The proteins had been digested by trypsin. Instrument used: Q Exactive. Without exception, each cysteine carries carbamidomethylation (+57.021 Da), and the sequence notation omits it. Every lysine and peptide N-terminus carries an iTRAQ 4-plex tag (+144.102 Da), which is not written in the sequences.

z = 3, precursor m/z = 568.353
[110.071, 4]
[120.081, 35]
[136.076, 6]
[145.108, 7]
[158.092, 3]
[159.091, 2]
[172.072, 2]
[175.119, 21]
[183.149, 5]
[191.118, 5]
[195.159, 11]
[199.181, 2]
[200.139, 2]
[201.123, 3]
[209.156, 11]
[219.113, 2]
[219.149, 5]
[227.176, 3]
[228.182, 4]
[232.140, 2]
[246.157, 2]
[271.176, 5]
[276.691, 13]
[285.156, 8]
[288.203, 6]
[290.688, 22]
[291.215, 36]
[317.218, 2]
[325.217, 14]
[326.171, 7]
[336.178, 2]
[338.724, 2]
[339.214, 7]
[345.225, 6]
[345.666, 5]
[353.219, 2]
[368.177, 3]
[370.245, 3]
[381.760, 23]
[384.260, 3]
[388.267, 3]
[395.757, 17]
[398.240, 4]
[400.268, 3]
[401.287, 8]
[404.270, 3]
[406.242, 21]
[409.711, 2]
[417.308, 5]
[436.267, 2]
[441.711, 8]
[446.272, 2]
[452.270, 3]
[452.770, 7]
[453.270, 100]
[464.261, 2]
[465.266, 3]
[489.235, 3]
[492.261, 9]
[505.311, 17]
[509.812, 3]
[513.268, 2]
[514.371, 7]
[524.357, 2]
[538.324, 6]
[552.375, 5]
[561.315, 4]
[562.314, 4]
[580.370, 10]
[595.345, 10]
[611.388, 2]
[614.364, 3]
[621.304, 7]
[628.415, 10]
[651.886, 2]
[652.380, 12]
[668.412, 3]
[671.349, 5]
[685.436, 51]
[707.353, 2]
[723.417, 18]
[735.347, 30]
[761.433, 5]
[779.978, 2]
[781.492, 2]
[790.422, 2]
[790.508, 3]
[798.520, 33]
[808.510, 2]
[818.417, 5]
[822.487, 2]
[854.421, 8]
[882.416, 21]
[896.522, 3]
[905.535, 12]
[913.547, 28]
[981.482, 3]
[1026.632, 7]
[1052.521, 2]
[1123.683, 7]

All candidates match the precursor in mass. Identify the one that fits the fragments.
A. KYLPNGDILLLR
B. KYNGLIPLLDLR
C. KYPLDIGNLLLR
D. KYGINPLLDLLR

Result: C, KYPLDIGNLLLR. For the b and y ions, the match counts are 15 for A, 7 for B, 23 for C and 9 for D.

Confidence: 0.99
Fragment matches: {"immonium Y": 136.076, "cleaved tag": 145.108, "y1-17": 158.092, "int GN": 172.072, "y1": 175.119, "int LL-28": 199.181, "b1^2": 209.156, "int LL": 227.176, "y2-17": 271.176, "int IGN": 285.156, "y2": 288.203, "b2^2": 290.688, "int PLD": 326.171, "b3^2": 339.214, "y3-17": 384.260, "b4^2": 395.757, "int IGNL": 398.240, "y3": 401.287, "b1": 417.308, "b5^2": 453.270, "int YPLD": 489.235, "y9-17^2": 505.311, "b6^2": 509.812, "y4": 514.371, "b7^2": 538.324, "a2": 552.375, "b2": 580.370, "b8^2": 595.345, "y5-17": 611.388, "y5": 628.415, "b9^2": 651.886, "y6-17": 668.412, "y6": 685.436, "y7-17": 781.492, "b4": 790.508, "y7": 798.520, "y8-17": 896.522, "b5": 905.535, "y8": 913.547, "y9": 1026.632, "y10": 1123.683}